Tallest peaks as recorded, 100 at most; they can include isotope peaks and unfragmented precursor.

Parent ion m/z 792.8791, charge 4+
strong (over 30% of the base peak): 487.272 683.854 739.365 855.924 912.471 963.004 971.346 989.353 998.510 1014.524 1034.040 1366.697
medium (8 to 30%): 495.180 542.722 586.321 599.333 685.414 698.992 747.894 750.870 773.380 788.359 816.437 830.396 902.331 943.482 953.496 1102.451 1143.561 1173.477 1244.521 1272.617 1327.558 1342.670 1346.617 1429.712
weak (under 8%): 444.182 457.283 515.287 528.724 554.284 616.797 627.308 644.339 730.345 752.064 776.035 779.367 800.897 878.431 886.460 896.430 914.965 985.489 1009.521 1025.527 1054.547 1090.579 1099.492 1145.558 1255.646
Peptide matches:
1) HFDGSEDNSLAATLSEKPSQTHMVVPSQR [firm, 99%]
Molecular formula: C133H210N40O48S; Mass error: -2.2 ppm; Stretches of unproven order: H1-N8, S15-E16, P18-Q20, M23-V24, P26-R29
Ions assigned: 487.272 -> y4, 495.180 -> b9++, 542.722 -> b10-H2O++, 586.321 -> y5, 683.854 -> y12++, 747.894 -> y13++, 816.437 -> y7, 855.924 -> y15++, 902.331 -> b8, 912.471 -> y16++, 953.496 -> y8, 963.004 -> y17++, 971.346 -> b9-H2O, 989.353 -> b9, 998.510 -> y18++, 1025.527 -> y19-NH3++, 1034.040 -> y19++, 1054.547 -> y9, 1090.579 -> y20++, 1099.492 -> b21-H2O++, 1102.451 -> b10, 1173.477 -> b11, 1244.521 -> b12, 1327.558 -> b13-H2O, 1366.697 -> y12

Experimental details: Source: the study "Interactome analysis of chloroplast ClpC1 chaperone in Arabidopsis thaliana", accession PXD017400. Species of origin: Arabidopsis thaliana. Experimental condition: material: rosette leaf, StrepTactin affinity eluate. Protease: trypsin. Instrument of acquisition: Q Exactive.